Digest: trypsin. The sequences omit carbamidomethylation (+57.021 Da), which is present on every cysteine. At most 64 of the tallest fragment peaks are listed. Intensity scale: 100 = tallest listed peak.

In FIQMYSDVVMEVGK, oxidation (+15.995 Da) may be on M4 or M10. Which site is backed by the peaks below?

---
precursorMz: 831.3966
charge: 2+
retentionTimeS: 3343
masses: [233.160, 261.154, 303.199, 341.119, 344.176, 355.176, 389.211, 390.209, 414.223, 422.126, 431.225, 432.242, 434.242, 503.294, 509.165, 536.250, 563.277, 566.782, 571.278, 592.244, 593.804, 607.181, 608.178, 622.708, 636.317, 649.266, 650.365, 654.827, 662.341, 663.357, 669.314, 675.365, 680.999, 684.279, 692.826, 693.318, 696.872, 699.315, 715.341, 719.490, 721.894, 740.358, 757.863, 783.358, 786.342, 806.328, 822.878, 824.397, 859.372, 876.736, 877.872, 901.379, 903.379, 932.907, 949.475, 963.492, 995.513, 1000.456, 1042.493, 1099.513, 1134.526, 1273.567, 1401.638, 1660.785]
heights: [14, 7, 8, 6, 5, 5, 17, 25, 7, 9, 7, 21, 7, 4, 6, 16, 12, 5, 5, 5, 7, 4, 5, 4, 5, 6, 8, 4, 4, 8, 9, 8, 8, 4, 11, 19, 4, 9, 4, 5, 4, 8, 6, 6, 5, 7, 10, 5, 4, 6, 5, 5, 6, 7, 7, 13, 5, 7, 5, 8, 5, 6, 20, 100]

The peptide is FIQM[+15.9949]YSDVVMEVGK; the site is M4. M4 fits b(4) at 536.250, y(5) at 563.277 and y(9) at 963.492; the alternative, M10, fails to.

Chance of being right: 99%
Interpreted peaks:
432.242 y(4)
1401.638 y(12)
389.211 b(3)
536.250 b(4)
233.160 a(2)
963.492 y(9)
563.277 y(5)
822.878 precursor-NH3^2
699.315 b(5)
303.199 y(3)
1099.513 b(9)
261.154 b(2)
1000.456 b(8)
1273.567 y(11)
757.863 y(13)^2
786.342 b(6)
901.379 b(7)
662.341 y(6)